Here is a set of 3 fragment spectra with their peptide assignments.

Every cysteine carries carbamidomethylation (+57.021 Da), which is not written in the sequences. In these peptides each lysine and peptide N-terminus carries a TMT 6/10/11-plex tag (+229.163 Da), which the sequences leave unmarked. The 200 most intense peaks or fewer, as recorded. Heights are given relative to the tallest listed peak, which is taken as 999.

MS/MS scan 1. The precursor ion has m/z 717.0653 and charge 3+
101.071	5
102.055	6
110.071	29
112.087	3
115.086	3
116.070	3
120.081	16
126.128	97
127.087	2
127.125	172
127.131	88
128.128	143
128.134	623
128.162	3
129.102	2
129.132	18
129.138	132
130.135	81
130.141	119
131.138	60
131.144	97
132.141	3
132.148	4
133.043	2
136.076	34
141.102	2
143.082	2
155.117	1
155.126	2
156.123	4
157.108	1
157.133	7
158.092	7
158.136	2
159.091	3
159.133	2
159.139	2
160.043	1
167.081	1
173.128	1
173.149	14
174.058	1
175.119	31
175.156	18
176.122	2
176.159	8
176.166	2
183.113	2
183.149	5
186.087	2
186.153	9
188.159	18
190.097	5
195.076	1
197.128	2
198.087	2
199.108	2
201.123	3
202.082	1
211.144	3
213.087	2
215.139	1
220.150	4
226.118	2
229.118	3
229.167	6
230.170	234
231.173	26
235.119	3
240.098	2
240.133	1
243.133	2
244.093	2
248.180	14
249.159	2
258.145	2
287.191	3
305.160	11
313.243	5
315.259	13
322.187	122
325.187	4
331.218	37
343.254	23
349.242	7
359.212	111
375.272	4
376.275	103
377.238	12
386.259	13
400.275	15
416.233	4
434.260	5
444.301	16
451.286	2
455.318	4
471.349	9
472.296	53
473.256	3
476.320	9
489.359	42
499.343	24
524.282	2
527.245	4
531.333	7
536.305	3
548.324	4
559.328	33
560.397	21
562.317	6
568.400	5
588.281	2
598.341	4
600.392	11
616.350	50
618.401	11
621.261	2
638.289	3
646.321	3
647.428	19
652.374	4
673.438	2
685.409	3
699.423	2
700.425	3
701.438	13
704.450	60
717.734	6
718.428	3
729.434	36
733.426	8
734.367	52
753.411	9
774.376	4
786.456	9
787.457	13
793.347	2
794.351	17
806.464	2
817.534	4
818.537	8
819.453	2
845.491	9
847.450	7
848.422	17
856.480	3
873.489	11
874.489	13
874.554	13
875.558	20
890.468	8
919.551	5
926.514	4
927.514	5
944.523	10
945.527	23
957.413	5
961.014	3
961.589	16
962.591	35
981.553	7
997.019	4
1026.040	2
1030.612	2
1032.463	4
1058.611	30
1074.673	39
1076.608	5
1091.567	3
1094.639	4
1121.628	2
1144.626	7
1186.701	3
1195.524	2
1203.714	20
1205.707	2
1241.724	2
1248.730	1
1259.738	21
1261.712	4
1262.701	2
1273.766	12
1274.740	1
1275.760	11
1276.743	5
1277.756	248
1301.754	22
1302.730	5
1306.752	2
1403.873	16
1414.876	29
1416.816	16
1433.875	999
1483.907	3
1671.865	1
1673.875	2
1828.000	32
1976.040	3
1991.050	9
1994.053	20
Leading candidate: FGQGDLPKPINSDFR (0.90)
Bonds covered: 9 of 14
Protein: E3 SUMO-protein ligase RanBP2 (RANBP2, P49792)
Taxon: Homo sapiens
Matched peaks: 175.119 = y(1); 322.187 = y(2); 638.289 = y(5); 848.422 = y(7); 1302.730 = y(9); 377.238 = b(1); 434.260 = b(2); 562.317 = b(3); 734.367 = b(5); 847.450 = b(6); 1301.754 = b(8); 1828.000 = b(13); 157.108 = y(1)-18; 158.092 = y(1)-17; 305.160 = y(2)-17; 621.261 = y(5)-17; 349.242 = a(1); 819.453 = a(6); 1273.766 = a(8); 101.071 = Q immonium; 112.087 = R-17 immonium; 120.081 = F immonium; 230.170 = tag ion; 126.128 = reporter ion; 127.125 = reporter ion; 127.131 = reporter ion; 128.128 = reporter ion; 128.134 = reporter ion; 129.132 = reporter ion; 129.138 = reporter ion; 130.135 = reporter ion; 130.141 = reporter ion; 131.138 = reporter ion; 131.144 = reporter ion; 132.141 = reporter ion+i; 132.148 = reporter ion+i; 176.122 = y(1)+i; 231.173 = tag ion+i

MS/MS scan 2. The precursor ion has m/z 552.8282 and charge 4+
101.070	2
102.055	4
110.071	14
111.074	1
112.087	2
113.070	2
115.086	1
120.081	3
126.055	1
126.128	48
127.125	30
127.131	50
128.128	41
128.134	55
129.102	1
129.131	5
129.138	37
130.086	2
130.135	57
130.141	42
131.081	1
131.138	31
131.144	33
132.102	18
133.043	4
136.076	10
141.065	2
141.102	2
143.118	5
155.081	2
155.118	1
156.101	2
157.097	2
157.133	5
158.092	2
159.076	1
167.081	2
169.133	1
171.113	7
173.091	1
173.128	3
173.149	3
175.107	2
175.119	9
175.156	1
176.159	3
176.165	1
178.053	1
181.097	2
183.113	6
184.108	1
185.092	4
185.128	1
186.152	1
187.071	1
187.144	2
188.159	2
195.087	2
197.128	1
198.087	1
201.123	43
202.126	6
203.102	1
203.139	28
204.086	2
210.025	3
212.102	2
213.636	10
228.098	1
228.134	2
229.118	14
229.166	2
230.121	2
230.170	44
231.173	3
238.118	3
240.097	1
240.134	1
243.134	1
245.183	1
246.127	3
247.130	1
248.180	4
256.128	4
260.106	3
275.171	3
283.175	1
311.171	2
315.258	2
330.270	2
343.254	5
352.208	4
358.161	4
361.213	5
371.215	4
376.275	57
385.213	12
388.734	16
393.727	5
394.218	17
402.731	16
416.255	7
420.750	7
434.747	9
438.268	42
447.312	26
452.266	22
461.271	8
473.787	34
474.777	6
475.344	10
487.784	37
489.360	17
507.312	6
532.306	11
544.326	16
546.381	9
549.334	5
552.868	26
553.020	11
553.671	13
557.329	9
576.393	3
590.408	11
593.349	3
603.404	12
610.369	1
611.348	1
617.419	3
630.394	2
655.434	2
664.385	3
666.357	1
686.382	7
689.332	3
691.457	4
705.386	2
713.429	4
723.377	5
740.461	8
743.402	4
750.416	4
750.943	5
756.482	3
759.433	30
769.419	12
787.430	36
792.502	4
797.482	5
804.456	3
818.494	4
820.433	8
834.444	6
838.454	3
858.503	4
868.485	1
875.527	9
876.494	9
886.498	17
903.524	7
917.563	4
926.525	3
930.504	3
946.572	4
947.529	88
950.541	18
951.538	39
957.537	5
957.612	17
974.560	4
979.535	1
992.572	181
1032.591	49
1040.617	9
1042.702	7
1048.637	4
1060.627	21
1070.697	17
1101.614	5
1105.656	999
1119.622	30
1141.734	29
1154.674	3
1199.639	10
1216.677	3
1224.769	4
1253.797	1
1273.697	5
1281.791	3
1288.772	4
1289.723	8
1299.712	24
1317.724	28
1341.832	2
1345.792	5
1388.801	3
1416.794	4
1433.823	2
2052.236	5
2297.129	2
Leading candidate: ACKVDSPTVTTTLK (0.90)
Bonds covered: 11 of 13
Protein: Kinesin light chain 1 (KLC1, Q07866)
Taxon: Homo sapiens
Matched peaks: 376.275 = y(1); 489.360 = y(2); 245.183 = y(2)(2+); 590.408 = y(3); 691.457 = y(4); 792.502 = y(5); 818.494 = b(3); 917.563 = b(4); 1032.591 = b(5); 1119.622 = b(6); 1216.677 = b(7); 1317.724 = b(8); 1416.794 = b(9); 1101.614 = b(6)-18; 1199.639 = b(7)-17; 1299.712 = b(8)-18; 750.416 = b(10)-18(2+); 1289.723 = a(8); 1388.801 = a(9); 133.043 = C(cam) immonium; 230.170 = tag ion; 126.128 = reporter ion; 127.125 = reporter ion; 127.131 = reporter ion; 128.128 = reporter ion; 128.134 = reporter ion; 129.131 = reporter ion; 129.138 = reporter ion; 130.135 = reporter ion; 130.141 = reporter ion; 131.138 = reporter ion; 131.144 = reporter ion; 231.173 = tag ion+i

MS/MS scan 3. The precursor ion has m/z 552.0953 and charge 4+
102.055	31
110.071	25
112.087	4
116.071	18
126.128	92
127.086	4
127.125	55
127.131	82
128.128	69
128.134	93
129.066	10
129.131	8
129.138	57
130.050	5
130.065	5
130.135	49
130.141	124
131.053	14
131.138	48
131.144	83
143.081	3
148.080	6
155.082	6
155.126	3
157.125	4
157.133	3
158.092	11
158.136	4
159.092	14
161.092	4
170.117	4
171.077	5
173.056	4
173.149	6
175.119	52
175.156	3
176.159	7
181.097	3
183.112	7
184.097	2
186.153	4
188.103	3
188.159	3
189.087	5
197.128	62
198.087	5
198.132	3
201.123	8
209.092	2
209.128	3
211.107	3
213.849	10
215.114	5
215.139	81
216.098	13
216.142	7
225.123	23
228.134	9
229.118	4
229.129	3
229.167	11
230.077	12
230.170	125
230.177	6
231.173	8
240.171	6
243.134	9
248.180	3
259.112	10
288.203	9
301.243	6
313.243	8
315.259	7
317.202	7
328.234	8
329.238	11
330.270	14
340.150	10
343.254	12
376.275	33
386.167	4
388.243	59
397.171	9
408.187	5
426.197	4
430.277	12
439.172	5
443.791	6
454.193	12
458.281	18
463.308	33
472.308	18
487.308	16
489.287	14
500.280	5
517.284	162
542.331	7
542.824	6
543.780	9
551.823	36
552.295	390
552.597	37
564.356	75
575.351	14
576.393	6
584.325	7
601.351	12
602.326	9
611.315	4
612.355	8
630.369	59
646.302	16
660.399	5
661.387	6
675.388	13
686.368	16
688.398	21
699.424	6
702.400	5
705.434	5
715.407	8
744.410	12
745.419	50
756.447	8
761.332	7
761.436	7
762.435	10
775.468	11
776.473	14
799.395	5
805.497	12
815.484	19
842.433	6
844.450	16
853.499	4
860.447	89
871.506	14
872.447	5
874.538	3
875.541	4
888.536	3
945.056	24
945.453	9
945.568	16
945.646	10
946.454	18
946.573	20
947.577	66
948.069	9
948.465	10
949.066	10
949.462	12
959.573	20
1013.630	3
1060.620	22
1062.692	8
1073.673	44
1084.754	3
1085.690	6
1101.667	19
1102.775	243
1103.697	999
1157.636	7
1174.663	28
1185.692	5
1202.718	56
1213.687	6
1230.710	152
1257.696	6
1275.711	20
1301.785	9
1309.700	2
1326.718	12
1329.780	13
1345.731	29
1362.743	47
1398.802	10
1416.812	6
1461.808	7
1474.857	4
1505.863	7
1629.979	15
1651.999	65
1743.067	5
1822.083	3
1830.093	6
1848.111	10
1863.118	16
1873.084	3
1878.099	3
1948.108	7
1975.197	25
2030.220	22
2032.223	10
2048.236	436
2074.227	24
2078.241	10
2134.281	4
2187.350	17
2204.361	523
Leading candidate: IKGEQEKELSK (0.90)
Bonds covered: 8 of 10
Protein: STE20-like serine/threonine-protein kinase (SLK, Q9H2G2)
Taxon: Homo sapiens
Matched peaks: 376.275 = y(1); 463.308 = y(2); 576.393 = y(3); 705.434 = y(4); 1062.692 = y(5); 660.399 = y(7)(2+); 1505.863 = y(9); 1863.118 = y(10); 343.254 = b(1); 443.791 = b(4)(2+); 1629.979 = b(8); 1743.067 = b(9); 1830.093 = b(10); 1301.785 = y(7)-18; 315.259 = a(1); 102.055 = E immonium; 230.170 = tag ion; 126.128 = reporter ion; 127.125 = reporter ion; 127.131 = reporter ion; 128.128 = reporter ion; 128.134 = reporter ion; 129.131 = reporter ion; 129.138 = reporter ion; 130.135 = reporter ion; 130.141 = reporter ion; 131.138 = reporter ion; 131.144 = reporter ion; 231.173 = tag ion+i

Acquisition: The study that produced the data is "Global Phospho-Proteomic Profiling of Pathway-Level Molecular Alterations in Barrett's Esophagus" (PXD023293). The material is from Homo sapiens. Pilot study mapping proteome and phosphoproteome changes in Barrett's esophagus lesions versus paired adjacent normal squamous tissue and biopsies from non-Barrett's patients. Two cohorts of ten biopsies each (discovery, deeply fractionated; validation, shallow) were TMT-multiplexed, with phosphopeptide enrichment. Proteolysis was carried out with trypsin. The mass spectrometer was Q Exactive HF-X. Peaks come from MaxQuant's processed lists, in which most multiply charged fragments are given as 1+.